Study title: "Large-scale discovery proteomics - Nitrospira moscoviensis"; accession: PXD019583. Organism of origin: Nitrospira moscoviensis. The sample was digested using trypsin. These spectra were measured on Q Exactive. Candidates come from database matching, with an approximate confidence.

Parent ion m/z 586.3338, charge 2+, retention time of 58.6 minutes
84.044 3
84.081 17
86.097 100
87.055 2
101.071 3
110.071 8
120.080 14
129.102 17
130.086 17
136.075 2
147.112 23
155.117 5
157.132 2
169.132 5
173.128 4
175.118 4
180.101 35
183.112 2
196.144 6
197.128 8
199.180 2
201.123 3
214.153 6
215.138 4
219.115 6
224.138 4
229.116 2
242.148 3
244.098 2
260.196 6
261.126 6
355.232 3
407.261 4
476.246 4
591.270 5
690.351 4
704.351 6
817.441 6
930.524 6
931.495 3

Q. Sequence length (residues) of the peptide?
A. Residues: 10.

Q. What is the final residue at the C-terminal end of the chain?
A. Arginine (R).

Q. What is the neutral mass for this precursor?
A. With 1.00728 as the proton mass, (m/z − 1.00728) × 2 = 1170.653 Da.

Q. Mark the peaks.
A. 175.118 (y1 +R), 476.246 (y4 +ETA), 591.270 (y5 +D), 704.351 (y6 +L), 817.441 (y7 +L), 930.524 (y8 +L), 242.148 (b2 +QL), 355.232 (b3 +L), 224.138 (b2-H2O), 101.071 (a1), 214.153 (a2), 201.123 (internal LD-CO), 229.116 (internal LD), 84.044 (immonium E-H2O), 86.097 (immonium L/I)

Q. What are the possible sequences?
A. QLLLLDETAR
Reliability: firm, 99%

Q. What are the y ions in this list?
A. y1, y4, y5, y6, y7 and y8.

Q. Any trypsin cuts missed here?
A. Missed sites: 0.

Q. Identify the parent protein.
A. DNA 3'-5' helicase (NITMOv2_1186, A0A0K2G9J8), residues 224 to 233.